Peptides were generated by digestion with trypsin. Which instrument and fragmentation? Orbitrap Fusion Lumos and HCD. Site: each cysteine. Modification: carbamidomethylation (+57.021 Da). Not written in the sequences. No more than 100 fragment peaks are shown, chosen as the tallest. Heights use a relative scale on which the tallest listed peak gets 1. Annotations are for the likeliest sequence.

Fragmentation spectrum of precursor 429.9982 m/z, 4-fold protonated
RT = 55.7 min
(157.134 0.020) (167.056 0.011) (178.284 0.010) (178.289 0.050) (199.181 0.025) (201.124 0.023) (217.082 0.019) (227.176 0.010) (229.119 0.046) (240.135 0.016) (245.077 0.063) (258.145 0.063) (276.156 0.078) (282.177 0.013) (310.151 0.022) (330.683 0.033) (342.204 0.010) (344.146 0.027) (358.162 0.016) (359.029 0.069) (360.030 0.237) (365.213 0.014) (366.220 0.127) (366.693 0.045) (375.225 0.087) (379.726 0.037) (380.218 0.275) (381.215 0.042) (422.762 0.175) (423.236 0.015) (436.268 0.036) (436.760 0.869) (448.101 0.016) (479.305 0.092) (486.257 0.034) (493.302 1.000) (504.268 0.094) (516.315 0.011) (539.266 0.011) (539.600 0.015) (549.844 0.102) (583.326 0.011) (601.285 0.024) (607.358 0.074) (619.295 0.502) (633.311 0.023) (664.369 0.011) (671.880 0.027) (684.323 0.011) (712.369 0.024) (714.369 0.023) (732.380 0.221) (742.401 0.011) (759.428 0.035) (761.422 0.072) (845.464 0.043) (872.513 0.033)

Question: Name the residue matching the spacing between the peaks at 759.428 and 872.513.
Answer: The gap equals 113.085 and corresponds to leucine or isoleucine (L/I), which has a residue mass of 113.084.

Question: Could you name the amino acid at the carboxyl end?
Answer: It is lysine (K).

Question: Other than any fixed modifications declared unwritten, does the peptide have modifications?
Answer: Modifications to report: none.

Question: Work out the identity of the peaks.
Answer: 276.156 -> y2 +EK | 375.225 -> y3 +V | 504.268 -> y4 +E | 619.295 -> y5 +D | 310.151 -> y5^2+ | 732.380 -> y6 +L | 366.693 -> y6^2+ | 845.464 -> y7 +L | 423.236 -> y7^2+ | 330.683 -> b5^2+ | 759.428 -> b6 +V | 380.218 -> b6^2+ | 872.513 -> b7 +I | 436.760 -> b7^2+ | 493.302 -> b8^2+ +L | 549.844 -> b9^2+ +L | 607.358 -> b10^2+ +D | 671.880 -> b11^2+ +E | 258.145 -> y2-H2O | 486.257 -> y4-H2O | 601.285 -> y5-H2O | 714.369 -> y6-H2O | 742.401 -> b6-NH3 | 199.181 -> int. IL-CO | 201.124 -> int. LD-CO | 217.082 -> int. DE-CO | 227.176 -> int. IL | 229.119 -> int. LD | 245.077 -> int. DE | 342.204 -> int. LLD | 344.146 -> int. DEV | 358.162 -> int. LDE

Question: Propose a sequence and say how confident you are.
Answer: RRPYSVILLDEVEK
Confidence: high, 99%

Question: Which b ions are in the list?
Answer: b5, b6, b7, b8, b9, b10 and b11.

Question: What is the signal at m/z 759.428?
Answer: m/z 759.428, ion b6, the first 6 residues (RRPYSV), charge 1+.